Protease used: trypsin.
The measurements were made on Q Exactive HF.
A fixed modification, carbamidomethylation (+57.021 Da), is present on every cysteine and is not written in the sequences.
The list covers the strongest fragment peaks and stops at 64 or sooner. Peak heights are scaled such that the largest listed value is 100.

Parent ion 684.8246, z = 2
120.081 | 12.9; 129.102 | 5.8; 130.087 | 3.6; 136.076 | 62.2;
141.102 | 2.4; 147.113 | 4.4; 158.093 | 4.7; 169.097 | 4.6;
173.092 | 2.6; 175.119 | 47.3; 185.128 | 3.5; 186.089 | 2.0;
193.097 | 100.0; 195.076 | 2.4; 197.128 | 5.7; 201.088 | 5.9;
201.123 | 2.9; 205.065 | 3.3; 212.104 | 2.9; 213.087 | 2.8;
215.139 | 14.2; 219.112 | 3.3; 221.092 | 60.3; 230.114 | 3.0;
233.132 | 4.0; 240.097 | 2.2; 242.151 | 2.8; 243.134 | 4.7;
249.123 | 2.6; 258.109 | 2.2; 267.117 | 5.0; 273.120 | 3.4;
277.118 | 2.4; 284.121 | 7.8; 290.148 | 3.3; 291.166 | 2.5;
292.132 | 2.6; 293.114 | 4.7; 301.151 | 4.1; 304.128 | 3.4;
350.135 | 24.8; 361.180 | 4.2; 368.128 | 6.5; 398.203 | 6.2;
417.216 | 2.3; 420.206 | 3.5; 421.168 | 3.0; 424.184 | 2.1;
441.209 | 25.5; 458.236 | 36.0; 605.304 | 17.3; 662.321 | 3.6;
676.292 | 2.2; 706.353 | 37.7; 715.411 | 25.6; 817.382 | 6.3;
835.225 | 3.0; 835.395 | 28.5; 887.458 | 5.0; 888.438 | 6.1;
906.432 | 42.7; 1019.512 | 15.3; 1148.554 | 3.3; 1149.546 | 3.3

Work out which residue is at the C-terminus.
R (arginine).

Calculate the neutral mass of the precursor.
Result 1367.635 Da; calc: (m/z − 1.00728) × 2.

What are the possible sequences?
GYELAETFPADR
Confidence: very strong, 99%

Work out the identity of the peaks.
193.097 a2+, 136.076 immonium Y, 221.092 b2+, 175.119 y1+, 906.432 y8+, 706.353 y6+, 458.236 y4+, 835.395 y7+, 441.209 y4-NH3+, 350.135 b3+, 605.304 y5+, 1019.512 y9+, 215.139 internal EL-CO, 120.081 immonium F, 817.382 y7-H2O+, 201.088 internal AE, 243.134 internal EL, 293.114 internal YE, 158.093 y1-NH3+, 169.097 internal PA, 361.180 y3+, 185.128 internal LA, 273.120 y2-NH3+, 1148.554 y10+, 290.148 y2+, 249.123 internal TF, 173.092 internal AE-CO, 141.102 internal PA-CO, 417.216 internal TFPA

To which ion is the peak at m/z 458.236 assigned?
m/z 458.236: y4+, the last 4 residues (PADR), charge 1+.

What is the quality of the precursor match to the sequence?
Taking 684.8251 as the calculated m/z, the error equals -0.8 ppm.

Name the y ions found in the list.
y1, y2, y3, y4, y5, y6, y7, y8, y9 and y10.